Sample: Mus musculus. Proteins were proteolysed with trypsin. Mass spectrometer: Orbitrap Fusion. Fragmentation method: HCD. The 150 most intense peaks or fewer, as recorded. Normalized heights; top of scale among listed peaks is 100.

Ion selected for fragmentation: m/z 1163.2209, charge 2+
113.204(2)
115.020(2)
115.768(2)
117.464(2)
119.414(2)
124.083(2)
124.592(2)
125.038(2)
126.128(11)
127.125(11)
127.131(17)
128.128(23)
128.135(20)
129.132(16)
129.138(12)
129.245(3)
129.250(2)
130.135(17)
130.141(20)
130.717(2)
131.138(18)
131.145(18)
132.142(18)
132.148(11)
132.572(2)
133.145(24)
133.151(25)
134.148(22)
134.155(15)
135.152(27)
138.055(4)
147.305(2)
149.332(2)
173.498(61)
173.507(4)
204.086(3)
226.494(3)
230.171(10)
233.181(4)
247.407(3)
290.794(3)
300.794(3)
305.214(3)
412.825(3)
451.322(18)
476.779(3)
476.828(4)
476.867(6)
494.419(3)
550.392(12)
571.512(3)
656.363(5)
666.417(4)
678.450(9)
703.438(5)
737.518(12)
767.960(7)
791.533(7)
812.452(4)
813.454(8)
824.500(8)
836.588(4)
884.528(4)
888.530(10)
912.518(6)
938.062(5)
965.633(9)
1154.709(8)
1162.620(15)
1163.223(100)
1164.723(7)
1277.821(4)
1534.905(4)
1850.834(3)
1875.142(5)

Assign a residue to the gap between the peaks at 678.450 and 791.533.
Observed 113.083, residue mass 113.084, matched to leucine or isoleucine (L/I).

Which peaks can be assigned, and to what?
tag reporter at 126.128, tag reporter at 127.125, tag reporter at 127.131, tag reporter at 128.128, tag reporter at 128.135, tag reporter at 129.132, tag reporter at 129.138, tag reporter at 130.135, tag reporter at 130.141, tag reporter at 131.138, tag reporter at 131.145, tag reporter at 132.142, tag reporter at 132.148, tag reporter at 133.145, tag reporter at 133.151, tag reporter at 134.148, tag reporter at 134.155, tag reporter at 135.152, tag ion at 305.214, y(1) at 451.322, y(2) at 550.392, y(3) at 678.450, b(7)(2+) at 703.438, b(1) at 737.518, b(8)(2+) at 767.960, y(4) at 791.533, b(9)(2+) at 824.500, b(2) at 836.588, b(10)(2+) at 888.530, b(11)(2+) at 938.062, b(3) at 965.633, precursor-NH3(2+) at 1154.709, precursor(2+) at 1163.223, b(6) at 1277.821, b(8) at 1534.905, b(11) at 1875.142

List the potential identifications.
  (tmtpro)-K(tmtpro)VEAQLQELQVK(tmtpro), 99%

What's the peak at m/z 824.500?
That peak, m/z 824.500, is b(9)(2+): the first 9 residues (KVEAQLQEL), charge 2+.

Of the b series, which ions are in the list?
b1, b2, b3, b6, b7, b8, b9, b10 and b11.

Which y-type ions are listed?
y1, y2, y3 and y4.